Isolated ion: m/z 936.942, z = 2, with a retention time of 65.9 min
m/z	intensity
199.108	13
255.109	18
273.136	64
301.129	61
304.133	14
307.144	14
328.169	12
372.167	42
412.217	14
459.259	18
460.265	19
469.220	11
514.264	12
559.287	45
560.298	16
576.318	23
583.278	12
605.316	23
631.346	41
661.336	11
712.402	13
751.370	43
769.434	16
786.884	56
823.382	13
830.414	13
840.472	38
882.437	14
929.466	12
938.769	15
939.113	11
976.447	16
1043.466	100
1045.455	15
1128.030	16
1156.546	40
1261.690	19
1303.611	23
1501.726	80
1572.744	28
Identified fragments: 307.144 = y2, 605.316 = y5, 823.382 = y7, 1043.466 = y9, 1156.546 = y10, 1303.611 = y11, 1501.726 = y13, 751.370 = y13 2+, 1572.744 = y14, 786.884 = y14 2+, 301.129 = b2, 372.167 = b3, 469.220 = b4, 830.414 = b7, 273.136 = a2, 199.108 = PT internal, 459.259 = PTFL internal
Peptide call: [+57.0215]-GWAPTFLGYSMQGLC[+57.0215]K (more likely than not)
Precursor neutral mass: 1871.869 Da

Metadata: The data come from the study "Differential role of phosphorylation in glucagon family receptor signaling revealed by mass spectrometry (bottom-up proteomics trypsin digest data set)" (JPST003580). Sample from Homo sapiens. Recorded for this sample: strain: FreeStyle 293-F; material: cells; treatment: vehicle (DMSO); time: 10 min. Protease for the digest: trypsin.